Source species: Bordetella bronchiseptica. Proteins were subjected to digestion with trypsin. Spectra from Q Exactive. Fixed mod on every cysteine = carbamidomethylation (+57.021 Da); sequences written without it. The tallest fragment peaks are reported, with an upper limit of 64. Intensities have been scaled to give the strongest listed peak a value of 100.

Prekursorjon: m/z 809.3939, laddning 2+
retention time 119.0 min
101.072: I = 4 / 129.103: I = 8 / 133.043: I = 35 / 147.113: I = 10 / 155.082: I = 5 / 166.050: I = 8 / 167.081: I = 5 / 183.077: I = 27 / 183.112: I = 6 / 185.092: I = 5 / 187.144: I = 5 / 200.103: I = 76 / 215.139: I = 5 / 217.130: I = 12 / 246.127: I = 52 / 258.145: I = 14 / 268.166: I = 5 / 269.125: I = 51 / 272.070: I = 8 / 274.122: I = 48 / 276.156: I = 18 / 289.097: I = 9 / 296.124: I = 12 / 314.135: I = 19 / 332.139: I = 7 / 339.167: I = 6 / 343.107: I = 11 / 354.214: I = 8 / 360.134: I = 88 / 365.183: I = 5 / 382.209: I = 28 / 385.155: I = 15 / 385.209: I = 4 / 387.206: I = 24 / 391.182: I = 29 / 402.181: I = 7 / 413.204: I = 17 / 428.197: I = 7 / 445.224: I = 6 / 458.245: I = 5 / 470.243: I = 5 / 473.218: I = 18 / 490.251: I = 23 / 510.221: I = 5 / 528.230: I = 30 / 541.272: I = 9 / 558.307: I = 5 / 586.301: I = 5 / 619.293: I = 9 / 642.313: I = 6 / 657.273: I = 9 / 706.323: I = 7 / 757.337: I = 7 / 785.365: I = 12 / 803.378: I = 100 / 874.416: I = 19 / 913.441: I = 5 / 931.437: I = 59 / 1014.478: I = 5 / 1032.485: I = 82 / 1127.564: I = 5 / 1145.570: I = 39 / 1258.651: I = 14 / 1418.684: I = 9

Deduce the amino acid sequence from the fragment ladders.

The precursor m/z of 809.3939 at charge 2+ translates to a neutral mass of 1616.773 Da.

y ions read from the C-terminal end; the starting point is water plus a proton (19.018):
y1 147.113: +128.095 = K
y2 276.156: +129.043 = E
y3 391.182: +115.026 = D
y4 490.251: +99.069 = V
y5 619.293: +129.042 = E
y6 706.323: +87.030 = S
y7 803.378: +97.055 = P
y8 874.416: +71.038 = A
y9 931.437: +57.021 = G
y10 1032.485: +101.048 = T
y11 1145.570: +113.085 = L/I
y12 1258.651: +113.081 = L/I
y13 1418.684: +160.033 = C(+57.02)
The gap from the last y ion to the whole peptide (MH+) is 199.10, which corresponds to a gap that could be A + Q

Reading from the N-terminal end, the b series starts at a proton (1.007):
b2 200.103: +199.096 = a gap that could be A + Q
b3 360.134: +160.031 = C(+57.02)
b4 473.218: +113.084 = L/I
b5 586.301: +113.083 = L/I

What the steps support is <gap 199.096>CLLTGAPSEVDEK; they leave the rest open. Each L may be isoleucine.

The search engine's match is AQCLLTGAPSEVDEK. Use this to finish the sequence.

- AQ: calculated 199.096, observed 199.096
The whole peptide comes to 1616.772 Da, against 1616.773 measured.

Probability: 99%
Fragment ions:
101.07  imm Q
129.10  y1-H2O+
133.04  imm C(cam)
147.11  y1+
167.08  PS-H2O internal
183.08  b2-NH3+
185.09  PS internal
187.14  LT-CO internal
200.10  b2+
215.14  LT internal
246.13  CL-CO internal
258.15  y2-H2O+
274.12  CL internal
276.16  y2+
289.10  QC internal
296.12  PSE-H2O internal
314.14  PSE internal
332.14  a3+
343.11  b3-NH3+
360.13  b3+
387.21  CLL internal
391.18  y3+
402.18  QCL internal
413.20  PSEV internal
445.22  a4+
473.22  b4+
490.25  y4+
528.23  PSEVD internal
558.31  a5+
586.30  b5+
619.29  y5+
657.27  PSEVDE internal
706.32  y6+
785.37  y7-H2O+
803.38  y7+
874.42  y8+
931.44  y9+
1014.48  y10-H2O+
1032.49  y10+
1127.56  y11-H2O+
1145.57  y11+
1258.65  y12+
1418.68  y13+